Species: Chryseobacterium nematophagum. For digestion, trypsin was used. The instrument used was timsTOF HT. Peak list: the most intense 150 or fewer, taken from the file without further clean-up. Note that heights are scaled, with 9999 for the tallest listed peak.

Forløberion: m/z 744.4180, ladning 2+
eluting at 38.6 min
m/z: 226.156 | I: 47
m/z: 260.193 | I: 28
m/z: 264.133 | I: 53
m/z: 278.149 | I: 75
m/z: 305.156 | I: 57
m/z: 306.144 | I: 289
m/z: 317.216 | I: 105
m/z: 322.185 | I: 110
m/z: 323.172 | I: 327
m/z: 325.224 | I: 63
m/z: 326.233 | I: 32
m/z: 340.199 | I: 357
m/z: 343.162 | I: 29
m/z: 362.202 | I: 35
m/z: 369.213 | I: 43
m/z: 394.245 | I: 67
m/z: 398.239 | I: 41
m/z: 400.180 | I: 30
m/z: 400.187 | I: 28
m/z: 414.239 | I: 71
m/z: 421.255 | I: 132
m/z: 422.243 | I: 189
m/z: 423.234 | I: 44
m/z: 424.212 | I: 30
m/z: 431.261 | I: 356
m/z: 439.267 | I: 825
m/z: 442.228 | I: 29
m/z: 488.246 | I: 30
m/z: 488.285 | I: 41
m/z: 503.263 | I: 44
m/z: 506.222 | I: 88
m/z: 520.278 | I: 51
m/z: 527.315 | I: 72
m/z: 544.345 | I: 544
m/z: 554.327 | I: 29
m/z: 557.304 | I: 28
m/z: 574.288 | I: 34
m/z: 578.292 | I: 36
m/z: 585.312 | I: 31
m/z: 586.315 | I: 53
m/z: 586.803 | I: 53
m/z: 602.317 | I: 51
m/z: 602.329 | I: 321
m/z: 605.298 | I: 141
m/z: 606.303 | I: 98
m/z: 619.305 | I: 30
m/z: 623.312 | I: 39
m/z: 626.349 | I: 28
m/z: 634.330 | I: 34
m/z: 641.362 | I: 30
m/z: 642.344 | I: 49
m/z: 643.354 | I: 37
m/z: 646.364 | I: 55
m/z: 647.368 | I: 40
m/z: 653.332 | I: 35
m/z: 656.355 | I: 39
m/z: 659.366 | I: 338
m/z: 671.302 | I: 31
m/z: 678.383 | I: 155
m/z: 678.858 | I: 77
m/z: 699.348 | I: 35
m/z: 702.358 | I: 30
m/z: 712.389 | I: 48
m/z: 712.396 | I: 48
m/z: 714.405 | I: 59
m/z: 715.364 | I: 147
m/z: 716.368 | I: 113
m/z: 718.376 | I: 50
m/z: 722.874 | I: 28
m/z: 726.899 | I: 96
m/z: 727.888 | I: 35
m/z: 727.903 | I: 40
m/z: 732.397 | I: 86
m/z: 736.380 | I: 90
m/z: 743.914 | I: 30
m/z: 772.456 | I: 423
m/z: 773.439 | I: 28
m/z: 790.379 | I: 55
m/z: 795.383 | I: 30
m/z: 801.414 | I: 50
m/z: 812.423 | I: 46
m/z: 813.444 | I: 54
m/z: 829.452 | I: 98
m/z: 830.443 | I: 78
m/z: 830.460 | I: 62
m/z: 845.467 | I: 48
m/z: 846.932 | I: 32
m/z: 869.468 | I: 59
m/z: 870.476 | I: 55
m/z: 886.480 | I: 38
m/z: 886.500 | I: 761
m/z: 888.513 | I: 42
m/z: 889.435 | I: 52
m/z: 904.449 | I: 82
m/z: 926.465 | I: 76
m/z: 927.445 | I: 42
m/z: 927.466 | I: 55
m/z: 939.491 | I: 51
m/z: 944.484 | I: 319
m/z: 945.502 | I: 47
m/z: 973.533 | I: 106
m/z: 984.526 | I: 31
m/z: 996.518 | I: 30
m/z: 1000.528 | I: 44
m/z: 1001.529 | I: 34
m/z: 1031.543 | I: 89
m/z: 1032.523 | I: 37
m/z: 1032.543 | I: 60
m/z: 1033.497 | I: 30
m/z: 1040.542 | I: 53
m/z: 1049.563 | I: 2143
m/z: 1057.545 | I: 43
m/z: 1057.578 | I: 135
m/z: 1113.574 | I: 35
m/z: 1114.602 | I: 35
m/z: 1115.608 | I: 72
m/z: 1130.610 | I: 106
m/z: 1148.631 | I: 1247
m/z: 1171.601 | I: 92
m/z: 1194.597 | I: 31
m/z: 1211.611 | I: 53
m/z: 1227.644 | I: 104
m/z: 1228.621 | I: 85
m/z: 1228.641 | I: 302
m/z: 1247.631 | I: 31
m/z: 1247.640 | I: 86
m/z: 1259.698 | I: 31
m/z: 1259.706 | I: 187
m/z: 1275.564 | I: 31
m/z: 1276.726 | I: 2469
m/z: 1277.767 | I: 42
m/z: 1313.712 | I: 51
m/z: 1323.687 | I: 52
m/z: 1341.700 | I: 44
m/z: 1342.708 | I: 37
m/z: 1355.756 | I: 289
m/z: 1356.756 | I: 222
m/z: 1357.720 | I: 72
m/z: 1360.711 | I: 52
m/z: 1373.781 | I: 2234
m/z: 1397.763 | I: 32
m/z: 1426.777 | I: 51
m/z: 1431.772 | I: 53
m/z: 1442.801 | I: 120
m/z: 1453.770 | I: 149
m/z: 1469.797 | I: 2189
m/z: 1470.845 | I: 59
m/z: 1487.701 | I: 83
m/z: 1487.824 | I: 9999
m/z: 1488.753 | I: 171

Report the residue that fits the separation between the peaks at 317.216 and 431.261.
Difference 114.045, in line with asparagine (N) (residue mass 114.043).

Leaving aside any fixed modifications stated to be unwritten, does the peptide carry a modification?
None to report.

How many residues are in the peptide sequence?
It has 13 residues.

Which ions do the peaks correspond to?
317.216,y3 +GLK
431.261,y4 +N
544.345,y5 +I
659.366,y6 +D
772.456,y7 +L
886.500,y8 +N
1049.563,y9 +Y
1148.631,y10 +V
1276.726,y11 +K
1373.781,y12 +P
340.199,b3 +NPK
439.267,b4 +V
602.329,b5 +Y
829.452,b7 +NL
944.484,b8 +D
1171.601,b10 +IN
586.315,b10++
1228.641,b11 +G
414.239,y4-NH3
527.315,y5-NH3
641.362,y6-H2O
642.344,y6-NH3
869.468,y8-NH3
1031.543,y9-H2O
1130.610,y10-H2O
1259.706,y11-NH3
1355.756,y12-H2O
678.383,y12-H2O++
322.185,b3-H2O
323.172,b3-NH3
421.255,b4-H2O
422.243,b4-NH3
699.348,b6-NH3
812.423,b7-NH3
926.465,b8-H2O
1040.542,b9-NH3
520.278,b9-H2O++
1211.611,b11-NH3
1487.824,precursor
226.156,internal PK
325.224,internal PKV
343.162,internal NLD
398.239,internal INGL
400.180,internal DING
488.285,internal PKVY
506.222,internal YNLD
830.460,b7 isotope
870.476,y8-NH3 isotope
927.466,b8-H2O isotope
1032.543,y9-H2O isotope
1356.756,y12-H2O isotope

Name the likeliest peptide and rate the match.
NPKVYNLDINGLK
Estimated probability: 99%

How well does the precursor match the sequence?
Taking 744.4145 as the calculated m/z, the error equals +4.7 ppm.

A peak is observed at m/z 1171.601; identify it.
m/z 1171.601 = b10; the first 10 residues (NPKVYNLDIN), charge 1+.

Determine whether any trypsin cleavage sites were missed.
Cleavage was missed after K3, for a total of 1.